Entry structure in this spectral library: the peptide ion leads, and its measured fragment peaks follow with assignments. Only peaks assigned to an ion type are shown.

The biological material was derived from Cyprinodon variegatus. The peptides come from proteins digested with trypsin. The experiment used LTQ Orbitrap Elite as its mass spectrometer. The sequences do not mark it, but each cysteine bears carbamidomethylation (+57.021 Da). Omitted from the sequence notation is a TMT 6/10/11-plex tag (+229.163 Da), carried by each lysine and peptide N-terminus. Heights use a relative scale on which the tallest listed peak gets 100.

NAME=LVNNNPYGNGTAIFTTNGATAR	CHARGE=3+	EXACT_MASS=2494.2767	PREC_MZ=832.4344
#m/e	abundance	Annotation
120.081	9	F immonium
175.119	10	y1+
230.170	25	tag ion
233.128	19	int. PY-CO
261.123	9	int. PY
315.259	10	a1+
329.193	9	y3-H2O+
343.255	29	b1+
442.323	38	b2+
556.366	39	b3+
642.411	16	a4+
670.407	52	b4+
690.345	15	y7+
756.458	24	a5+
767.423	14	b5-NH3+
784.452	100	b5+
791.397	19	y8+
938.469	56	y9+
1051.546	21	y10+
1122.579	18	y11+
Match confidence: 99%

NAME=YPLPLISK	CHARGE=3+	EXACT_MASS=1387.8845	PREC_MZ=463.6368
#m/e	abundance	Annotation
183.149	17	int. PL-CO
211.145	5	int. PL
230.170	34	tag ion
365.239	13	a1+
376.275	16	y1+
393.233	78	b1+
490.287	16	b2+
575.375	24	a3+
576.393	25	y3+
603.370	100	b3+
689.474	8	y4+
785.508	10	a5+
813.501	9	b5+
Match confidence: 99%